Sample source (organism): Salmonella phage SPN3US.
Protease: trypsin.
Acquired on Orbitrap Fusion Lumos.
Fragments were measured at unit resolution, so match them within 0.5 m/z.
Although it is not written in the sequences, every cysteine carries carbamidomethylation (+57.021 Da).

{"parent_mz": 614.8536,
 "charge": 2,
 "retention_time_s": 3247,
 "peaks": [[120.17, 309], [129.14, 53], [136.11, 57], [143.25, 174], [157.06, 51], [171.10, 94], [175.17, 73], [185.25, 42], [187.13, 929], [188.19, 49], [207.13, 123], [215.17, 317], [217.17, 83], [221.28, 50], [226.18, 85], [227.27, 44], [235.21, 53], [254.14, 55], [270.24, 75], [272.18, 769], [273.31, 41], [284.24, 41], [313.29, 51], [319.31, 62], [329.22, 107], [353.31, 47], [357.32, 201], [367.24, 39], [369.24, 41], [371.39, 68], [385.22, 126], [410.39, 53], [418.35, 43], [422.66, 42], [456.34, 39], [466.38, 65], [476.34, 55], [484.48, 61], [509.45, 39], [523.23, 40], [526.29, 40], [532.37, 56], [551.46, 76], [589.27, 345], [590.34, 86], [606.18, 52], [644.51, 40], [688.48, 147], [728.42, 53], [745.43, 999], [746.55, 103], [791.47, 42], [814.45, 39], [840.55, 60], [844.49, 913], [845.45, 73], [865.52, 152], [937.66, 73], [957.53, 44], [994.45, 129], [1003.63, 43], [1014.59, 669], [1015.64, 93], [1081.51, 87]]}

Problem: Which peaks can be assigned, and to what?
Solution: 157.06 (y1-H2O+), 175.17 (y1+), 187.13 (a2+), 215.17 (b2+), 254.14 (b3-H2O+), 272.18 (b3+), 319.31 (y3+), 357.32 (a4+), 367.24 (b4-H2O+), 385.22 (b4+), 418.35 (y4+), 456.34 (a5+), 466.38 (b5-H2O+), 484.48 (b5+), 532.37 (y5+), 589.27 (y6+), 590.34 (y6+ isotope), 688.48 (y7+), 728.42 (y8-NH3+), 745.43 (y8+), 746.55 (y8+ isotope), 844.49 (y9+), 845.45 (y9+ isotope), 957.53 (y10+), 1014.59 (y11+), 1015.64 (y11+ isotope)

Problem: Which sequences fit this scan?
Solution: TIGIVGVGNVGSR
Confidence: 0.99

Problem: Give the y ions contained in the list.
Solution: y1, y3, y4, y5, y6, y7, y8, y9, y10 and y11.

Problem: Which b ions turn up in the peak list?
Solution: b2, b3, b4 and b5.

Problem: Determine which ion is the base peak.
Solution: The ion at m/z 745.43 is y8+, corresponding to the last 8 residues (GVGNVGSR), charge 1+.